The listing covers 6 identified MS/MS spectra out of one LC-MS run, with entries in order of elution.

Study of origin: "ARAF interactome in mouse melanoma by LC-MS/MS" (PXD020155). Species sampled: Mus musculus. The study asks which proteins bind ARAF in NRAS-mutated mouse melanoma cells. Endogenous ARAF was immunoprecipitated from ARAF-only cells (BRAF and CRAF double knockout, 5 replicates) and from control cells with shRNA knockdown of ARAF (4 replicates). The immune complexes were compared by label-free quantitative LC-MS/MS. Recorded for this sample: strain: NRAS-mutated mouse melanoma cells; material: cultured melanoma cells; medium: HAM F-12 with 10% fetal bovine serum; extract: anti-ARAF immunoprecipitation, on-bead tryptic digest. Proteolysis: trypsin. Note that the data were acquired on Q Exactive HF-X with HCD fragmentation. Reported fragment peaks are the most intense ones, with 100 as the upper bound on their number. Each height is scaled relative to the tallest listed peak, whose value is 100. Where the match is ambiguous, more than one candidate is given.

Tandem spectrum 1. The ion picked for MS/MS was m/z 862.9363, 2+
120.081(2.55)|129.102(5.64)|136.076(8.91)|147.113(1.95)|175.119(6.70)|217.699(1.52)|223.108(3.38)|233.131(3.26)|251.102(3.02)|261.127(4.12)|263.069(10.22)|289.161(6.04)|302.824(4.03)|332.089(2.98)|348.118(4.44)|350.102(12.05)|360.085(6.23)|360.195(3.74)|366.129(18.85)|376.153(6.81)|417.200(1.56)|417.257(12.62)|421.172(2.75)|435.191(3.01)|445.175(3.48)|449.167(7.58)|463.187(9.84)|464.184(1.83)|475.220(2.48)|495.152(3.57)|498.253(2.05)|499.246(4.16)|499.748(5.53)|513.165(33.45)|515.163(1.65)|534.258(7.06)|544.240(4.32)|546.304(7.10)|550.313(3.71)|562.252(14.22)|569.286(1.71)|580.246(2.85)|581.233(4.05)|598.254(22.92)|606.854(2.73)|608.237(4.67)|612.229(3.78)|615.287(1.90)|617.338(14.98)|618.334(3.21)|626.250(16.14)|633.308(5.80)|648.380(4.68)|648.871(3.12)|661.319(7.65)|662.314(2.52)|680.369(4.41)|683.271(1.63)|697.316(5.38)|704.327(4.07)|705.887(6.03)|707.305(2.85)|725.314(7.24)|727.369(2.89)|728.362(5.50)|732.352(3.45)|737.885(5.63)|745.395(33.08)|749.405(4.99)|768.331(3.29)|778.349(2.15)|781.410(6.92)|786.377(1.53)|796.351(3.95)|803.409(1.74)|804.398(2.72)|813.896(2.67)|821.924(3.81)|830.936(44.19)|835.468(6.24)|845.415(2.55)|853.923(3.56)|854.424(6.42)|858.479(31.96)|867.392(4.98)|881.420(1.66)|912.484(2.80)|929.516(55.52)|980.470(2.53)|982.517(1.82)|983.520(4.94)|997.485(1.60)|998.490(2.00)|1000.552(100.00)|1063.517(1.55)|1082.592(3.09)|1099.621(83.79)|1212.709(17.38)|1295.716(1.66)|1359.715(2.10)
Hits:
1. YSDM[+15.9949]IVAAIQAEKNR | 99%
Molecular formula: C73H121N21O25S; Calculated mass: 1723.8563 Da; Precursor mass error: +1.0 ppm; Matched intensity: 83%; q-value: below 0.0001; Stretches of unproven order: none
Peaks accounted for: 175.119 [y1 +R], 289.161 [y2 +N], 417.257 [y3 +K], 546.304 [y4 +E], 617.338 [y5 +A], 745.395 [y6 +Q], 858.479 [y7 +I], 929.516 [y8 +A], 1000.552 [y9 +A], 1099.621 [y10 +V], 550.313 [y10++], 1212.709 [y11 +I], 606.854 [y11++], 680.369 [y12++ +M[+15.9949]], 737.885 [y13++ +D], 781.410 [y14++ +S], 251.102 [b2 +YS], 366.129 [b3 +D], 513.165 [b4 +M[+15.9949]], 626.250 [b5 +I], 725.314 [b6 +V], 796.351 [b7 +A], 867.392 [b8 +A], 980.470 [b9 +I], 728.362 [y6-NH3], 912.484 [y8-NH3], 983.520 [y9-NH3], 1082.592 [y10-NH3], 705.887 [y13-CH4SO++], 749.405 [y14-CH4SO++], 348.118 [b3-H2O], 449.167 [b4-CH4SO], 495.152 [b4-H2O], 562.252 [b5-CH4SO], 608.237 [b5-H2O], 661.319 [b6-CH4SO], 707.305 [b6-H2O], 732.352 [b7-CH4SO], 778.349 [b7-H2O], 223.108 [a2], 598.254 [a5], 830.936 [precursor-CH4SO++], 853.923 [precursor-H2O++], 854.424 [precursor-NH3++], 233.131 [int(M[+15.9949]I-CO)], 261.127 [int(M[+15.9949]I)], 263.069 [int(DM[+15.9949])], 332.089 [int(SDM[+15.9949]-H2O)], 350.102 [int(SDM[+15.9949])], 360.195 [int(M[+15.9949]IV)], 376.153 [int(DM[+15.9949]I)], 463.187 [int(SDM[+15.9949]I)], 475.220 [int(DM[+15.9949]IV)], 136.076 [immonium Y]

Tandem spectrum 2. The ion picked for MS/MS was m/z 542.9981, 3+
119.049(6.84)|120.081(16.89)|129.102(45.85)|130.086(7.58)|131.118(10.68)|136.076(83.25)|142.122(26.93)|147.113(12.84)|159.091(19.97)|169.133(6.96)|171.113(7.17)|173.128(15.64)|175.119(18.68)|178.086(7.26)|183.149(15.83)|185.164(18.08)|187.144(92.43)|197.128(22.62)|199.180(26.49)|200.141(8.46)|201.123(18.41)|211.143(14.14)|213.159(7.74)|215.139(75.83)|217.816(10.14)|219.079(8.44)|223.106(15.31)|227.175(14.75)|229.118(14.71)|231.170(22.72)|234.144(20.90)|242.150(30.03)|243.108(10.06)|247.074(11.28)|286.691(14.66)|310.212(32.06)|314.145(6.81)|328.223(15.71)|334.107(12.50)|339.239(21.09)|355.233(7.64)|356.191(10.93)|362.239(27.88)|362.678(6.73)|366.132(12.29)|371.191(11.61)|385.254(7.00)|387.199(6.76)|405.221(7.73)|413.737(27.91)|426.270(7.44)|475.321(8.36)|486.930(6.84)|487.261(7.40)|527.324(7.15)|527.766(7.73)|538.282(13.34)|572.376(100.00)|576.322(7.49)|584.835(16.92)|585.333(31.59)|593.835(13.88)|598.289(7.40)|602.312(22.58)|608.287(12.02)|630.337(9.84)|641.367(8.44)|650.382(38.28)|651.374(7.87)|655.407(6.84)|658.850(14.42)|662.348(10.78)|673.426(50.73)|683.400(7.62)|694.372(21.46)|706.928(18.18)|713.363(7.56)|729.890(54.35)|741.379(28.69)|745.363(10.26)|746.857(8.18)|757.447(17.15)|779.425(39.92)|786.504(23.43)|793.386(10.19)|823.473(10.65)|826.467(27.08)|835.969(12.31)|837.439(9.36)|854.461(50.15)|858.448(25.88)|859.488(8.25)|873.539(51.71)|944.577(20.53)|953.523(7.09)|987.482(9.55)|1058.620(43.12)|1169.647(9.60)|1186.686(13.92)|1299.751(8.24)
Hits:
1. ITILQNASITPIKSK | 99%
Molecular formula: C73H131N19O22; Calculated mass: 1625.9716 Da; Precursor mass error: +0.5 ppm; Matched intensity: 55%; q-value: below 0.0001; Stretches of unproven order: none
Peaks accounted for: 147.113 [y1 +K], 234.144 [y2 +S], 362.239 [y3 +K], 475.321 [y4 +I], 572.376 [y5 +P], 286.691 [y5++], 673.426 [y6 +T], 786.504 [y7 +I], 873.539 [y8 +S], 944.577 [y9 +A], 1058.620 [y10 +N], 1186.686 [y11 +Q], 593.835 [y11++], 1299.751 [y12 +L], 650.382 [y12++], 706.928 [y13++ +I], 757.447 [y14++ +T], 215.139 [b2 +IT], 328.223 [b3 +I], 683.400 [b6 +LQN], 129.102 [y1-H2O], 130.086 [y1-NH3], 655.407 [y6-H2O], 1169.647 [y11-NH3], 584.835 [y11-H2O++], 585.333 [y11-NH3++], 641.367 [y12-H2O++], 197.128 [b2-H2O], 310.212 [b3-H2O], 823.473 [b8-H2O], 187.144 [a2], 173.128 [int(SI-CO)], 183.149 [int(PI-CO)], 199.180 [int(IL-CO)], 201.123 [int(SI)], 211.143 [int(PI)], 227.175 [int(IL)], 242.150 [int(LQ)], 243.108 [int(QN)], 314.145 [int(QNA)], 339.239 [int(PIK)], 355.233 [int(ILQ)], 356.191 [int(LQN)], 426.270 [int(PIKS)]

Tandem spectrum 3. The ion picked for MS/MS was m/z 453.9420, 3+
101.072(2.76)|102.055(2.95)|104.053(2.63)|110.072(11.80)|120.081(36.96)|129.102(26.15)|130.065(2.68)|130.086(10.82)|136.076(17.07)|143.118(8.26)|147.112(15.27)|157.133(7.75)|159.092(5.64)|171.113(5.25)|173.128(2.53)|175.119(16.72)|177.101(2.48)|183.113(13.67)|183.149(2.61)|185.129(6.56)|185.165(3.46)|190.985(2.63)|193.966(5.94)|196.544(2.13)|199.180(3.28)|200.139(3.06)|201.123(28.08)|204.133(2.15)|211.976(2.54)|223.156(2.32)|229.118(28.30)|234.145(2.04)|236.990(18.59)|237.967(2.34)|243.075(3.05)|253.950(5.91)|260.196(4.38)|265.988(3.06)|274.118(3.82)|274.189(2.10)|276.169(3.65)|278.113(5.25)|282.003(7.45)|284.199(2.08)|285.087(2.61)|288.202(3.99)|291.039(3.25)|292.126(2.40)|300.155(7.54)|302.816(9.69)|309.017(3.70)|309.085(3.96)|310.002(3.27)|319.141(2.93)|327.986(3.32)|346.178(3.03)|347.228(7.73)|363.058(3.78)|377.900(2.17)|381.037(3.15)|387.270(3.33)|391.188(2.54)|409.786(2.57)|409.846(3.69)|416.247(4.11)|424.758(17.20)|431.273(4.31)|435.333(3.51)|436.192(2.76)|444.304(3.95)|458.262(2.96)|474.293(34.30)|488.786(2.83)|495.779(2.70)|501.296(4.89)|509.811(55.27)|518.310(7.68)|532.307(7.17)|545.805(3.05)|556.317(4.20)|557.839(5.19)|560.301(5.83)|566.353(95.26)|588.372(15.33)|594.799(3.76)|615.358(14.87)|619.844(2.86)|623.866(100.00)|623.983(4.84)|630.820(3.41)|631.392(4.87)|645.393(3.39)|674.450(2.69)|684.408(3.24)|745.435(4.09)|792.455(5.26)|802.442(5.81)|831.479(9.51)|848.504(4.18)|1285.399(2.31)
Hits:
1. LDLAVFKERLR | 99%
Molecular formula: C62H106N18O16; Calculated mass: 1358.8034 Da; Precursor mass error: +0.6 ppm; Matched intensity: 58%; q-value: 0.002; Stretches of unproven order: F6-E8
Peaks accounted for: 175.119 [y1 +R], 288.202 [y2 +L], 444.304 [y3 +R], 848.504 [y6 +FKE], 424.758 [y6++], 474.293 [y7++ +V], 509.811 [y8++ +A], 566.353 [y9++ +L], 623.866 [y10++ +D], 229.118 [b2 +LD], 556.317 [y4-NH3], 684.408 [y5-NH3], 831.479 [y6-NH3], 416.247 [y6-NH3++], 501.296 [y8-NH3++], 557.839 [y9-NH3++], 615.358 [y10-NH3++], 201.123 [a2], 143.118 [int(AV-CO)], 157.133 [int(LA-CO)], 171.113 [int(AV)], 185.129 [int(LA)], 276.169 [int(FK)], 284.199 [int(LAV)], 300.155 [int(DLA)], 102.055 [immonium E], 120.081 [immonium F]

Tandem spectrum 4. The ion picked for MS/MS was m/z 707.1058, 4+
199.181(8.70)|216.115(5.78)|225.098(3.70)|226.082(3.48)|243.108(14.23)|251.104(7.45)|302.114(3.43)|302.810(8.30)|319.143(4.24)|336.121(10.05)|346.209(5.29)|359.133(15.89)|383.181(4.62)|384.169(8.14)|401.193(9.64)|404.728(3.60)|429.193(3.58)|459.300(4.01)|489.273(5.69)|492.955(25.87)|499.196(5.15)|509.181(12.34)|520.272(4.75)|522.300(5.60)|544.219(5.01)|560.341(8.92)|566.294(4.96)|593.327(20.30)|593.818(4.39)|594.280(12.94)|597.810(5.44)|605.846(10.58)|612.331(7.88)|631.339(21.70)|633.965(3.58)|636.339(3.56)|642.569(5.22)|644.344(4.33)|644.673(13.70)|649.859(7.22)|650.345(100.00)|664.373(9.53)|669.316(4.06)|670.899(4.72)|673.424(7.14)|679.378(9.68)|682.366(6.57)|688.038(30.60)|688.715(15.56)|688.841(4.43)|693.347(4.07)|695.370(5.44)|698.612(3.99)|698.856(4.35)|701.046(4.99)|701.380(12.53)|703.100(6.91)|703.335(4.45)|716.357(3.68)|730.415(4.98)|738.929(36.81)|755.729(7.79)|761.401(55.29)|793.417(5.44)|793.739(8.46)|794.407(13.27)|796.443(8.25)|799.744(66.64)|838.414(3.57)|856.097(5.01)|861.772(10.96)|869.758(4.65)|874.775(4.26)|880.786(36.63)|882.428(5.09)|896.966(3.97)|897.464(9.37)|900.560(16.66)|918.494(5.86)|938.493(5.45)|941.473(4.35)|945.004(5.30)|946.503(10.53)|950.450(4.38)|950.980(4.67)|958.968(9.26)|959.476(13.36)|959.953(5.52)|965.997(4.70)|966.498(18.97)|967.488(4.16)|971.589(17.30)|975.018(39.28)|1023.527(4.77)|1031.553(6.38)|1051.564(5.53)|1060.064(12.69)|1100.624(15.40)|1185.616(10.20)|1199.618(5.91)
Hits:
1. GQGWDYGIGGGWDHISVRANATRVPR | 90%
Molecular formula: C124H185N41O36; Calculated mass: 2824.3906 Da; Precursor mass error: +1.2 ppm; Matched intensity: 54%; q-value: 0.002; Stretches of unproven order: G1-Q2, H14-R26
Peaks accounted for: 738.929 [y13++], 492.955 [y13+++], 796.443 [y14++ +D], 593.327 [y15+++ +W], 612.331 [y16+++ +G], 946.503 [y17++ +G], 631.339 [y17+++], 975.018 [y18++ +G], 650.345 [y18+++], 1031.553 [y19++ +I], 688.038 [y19+++], 1060.064 [y20++ +G], 761.401 [y21+++ +Y], 799.744 [y22+++ +D], 861.772 [y23+++ +W], 880.786 [y24+++ +G], 243.108 [b3 +GQG], 429.193 [b4 +W], 544.219 [b5 +D], 730.415 [y13-NH3++], 966.498 [y18-NH3++], 1051.564 [y20-NH3++], 225.098 [b3-H2O], 226.082 [b3-NH3], 401.193 [a4], 302.114 [int(WD)], 336.121 [int(DYG)], 359.133 [int(GWD)]

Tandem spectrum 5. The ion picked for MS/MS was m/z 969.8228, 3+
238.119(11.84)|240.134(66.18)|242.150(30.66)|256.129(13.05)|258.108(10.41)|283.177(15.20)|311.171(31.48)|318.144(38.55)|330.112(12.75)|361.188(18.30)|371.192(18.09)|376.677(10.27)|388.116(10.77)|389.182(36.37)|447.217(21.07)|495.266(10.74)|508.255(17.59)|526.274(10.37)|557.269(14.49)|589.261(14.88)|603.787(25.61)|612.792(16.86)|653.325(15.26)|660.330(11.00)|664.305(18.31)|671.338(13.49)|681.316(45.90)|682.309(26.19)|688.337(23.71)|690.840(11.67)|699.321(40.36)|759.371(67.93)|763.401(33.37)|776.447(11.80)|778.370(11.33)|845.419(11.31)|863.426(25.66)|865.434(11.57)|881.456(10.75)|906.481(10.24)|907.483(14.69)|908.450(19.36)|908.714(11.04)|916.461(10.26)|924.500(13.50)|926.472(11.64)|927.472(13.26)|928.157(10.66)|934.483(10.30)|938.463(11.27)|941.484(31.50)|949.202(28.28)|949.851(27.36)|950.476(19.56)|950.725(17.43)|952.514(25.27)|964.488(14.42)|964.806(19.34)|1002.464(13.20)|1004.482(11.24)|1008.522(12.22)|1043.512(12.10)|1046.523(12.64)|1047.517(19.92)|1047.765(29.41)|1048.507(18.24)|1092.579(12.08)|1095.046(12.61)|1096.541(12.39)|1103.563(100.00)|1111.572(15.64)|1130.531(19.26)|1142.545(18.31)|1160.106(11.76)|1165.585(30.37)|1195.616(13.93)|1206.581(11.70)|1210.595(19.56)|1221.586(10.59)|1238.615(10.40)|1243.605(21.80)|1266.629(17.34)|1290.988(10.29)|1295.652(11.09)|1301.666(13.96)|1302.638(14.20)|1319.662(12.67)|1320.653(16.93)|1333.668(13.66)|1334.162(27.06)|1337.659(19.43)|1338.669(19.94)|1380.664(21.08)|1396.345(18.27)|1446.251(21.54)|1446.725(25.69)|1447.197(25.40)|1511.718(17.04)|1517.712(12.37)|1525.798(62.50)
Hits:
1. IQEM[+15.9949]ALPMMLAHPPQNLIAQSQSGTGK | 90%
Molecular formula: C124H207N35O39S3; Calculated mass: 2906.4453 Da; Precursor mass error: +0.5 ppm; Matched intensity: 21%; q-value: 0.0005; Stretches of unproven order: I1-Q2, P7-H12, P13-I18, A19-K27
Peaks accounted for: 863.426 [y9], 1525.798 [y15], 763.401 [y15++], 1103.563 [y21++], 1160.106 [y22++ +L], 1195.616 [y23++ +A], 1333.668 [y25++ +EM[+15.9949]], 242.150 [b2 +IQ], 371.192 [b3 +E], 589.261 [b5 +M[+15.9949]A], 845.419 [y9-H2O], 1046.523 [y20-NH3++], 1095.046 [y21-NH3++], 1301.666 [y25-CH4SO++], 1221.586 [b22-NH3++], 1334.162 [y25++ isotope]

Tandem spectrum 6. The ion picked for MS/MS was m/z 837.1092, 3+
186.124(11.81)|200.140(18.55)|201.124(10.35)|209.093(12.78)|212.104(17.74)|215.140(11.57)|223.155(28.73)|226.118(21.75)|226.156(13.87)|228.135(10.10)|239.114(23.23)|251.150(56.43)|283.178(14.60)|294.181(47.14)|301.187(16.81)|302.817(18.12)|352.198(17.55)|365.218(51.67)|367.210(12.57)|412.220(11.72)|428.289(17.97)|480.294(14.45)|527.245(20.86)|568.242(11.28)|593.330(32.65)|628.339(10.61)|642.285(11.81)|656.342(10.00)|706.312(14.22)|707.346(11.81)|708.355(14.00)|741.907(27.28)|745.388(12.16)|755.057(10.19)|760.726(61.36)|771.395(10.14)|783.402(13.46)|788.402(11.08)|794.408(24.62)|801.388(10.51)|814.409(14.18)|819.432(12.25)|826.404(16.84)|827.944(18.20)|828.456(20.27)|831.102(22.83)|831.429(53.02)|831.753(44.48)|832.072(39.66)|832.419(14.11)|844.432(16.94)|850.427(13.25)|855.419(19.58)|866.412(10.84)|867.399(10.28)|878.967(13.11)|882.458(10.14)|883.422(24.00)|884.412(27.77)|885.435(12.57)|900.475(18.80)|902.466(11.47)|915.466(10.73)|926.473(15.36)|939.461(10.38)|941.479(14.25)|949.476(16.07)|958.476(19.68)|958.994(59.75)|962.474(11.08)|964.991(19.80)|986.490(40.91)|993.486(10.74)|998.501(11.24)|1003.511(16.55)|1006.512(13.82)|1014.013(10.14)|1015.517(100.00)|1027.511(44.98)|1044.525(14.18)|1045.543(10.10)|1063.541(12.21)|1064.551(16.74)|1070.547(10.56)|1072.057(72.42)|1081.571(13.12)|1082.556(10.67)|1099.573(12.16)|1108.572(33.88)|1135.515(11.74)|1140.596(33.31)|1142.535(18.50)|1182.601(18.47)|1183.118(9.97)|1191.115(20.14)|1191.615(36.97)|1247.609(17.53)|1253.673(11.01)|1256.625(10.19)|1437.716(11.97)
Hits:
1. KTHLTELQRFLDTAFDLDAFK | 99%
Molecular formula: C115H177N29O34; Calculated mass: 2508.3013 Da; Precursor mass error: +1.8 ppm; Matched intensity: 54%; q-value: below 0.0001; Stretches of unproven order: L7-L11, L17-D18, F20-K21
Peaks accounted for: 294.181 [y2 +FK], 365.218 [y3 +A], 593.330 [y5 +LD], 708.355 [y6 +D], 855.419 [y7 +F], 926.473 [y8 +A], 1027.511 [y9 +T], 1142.535 [y10 +D], 900.475 [y15++], 964.991 [y16++ +E], 1015.517 [y17++ +T], 1072.057 [y18++ +L], 1140.596 [y19++ +H], 760.726 [y19+++], 1191.115 [y20++ +T], 794.408 [y20+++], 367.210 [b3 +KTH], 480.294 [b4 +L], 741.907 [b12++], 827.944 [b14++ +TA], 958.994 [b16++ +FD], 1108.572 [b19++ +LDA], 771.395 [y13-NH3++], 1006.512 [y17-H2O++], 1063.541 [y18-NH3++], 1182.601 [y20-NH3++], 819.432 [b14-NH3++], 1064.551 [b18-NH3++], 1099.573 [b19-H2O++], 831.102 [precursor-H2O+++], 831.429 [precursor-NH3+++], 215.140 [int(LT)], 223.155 [int(HL-CO)], 239.114 [int(TH)], 251.150 [int(HL)], 352.198 [int(THL)], 1191.615 [y20++ isotope]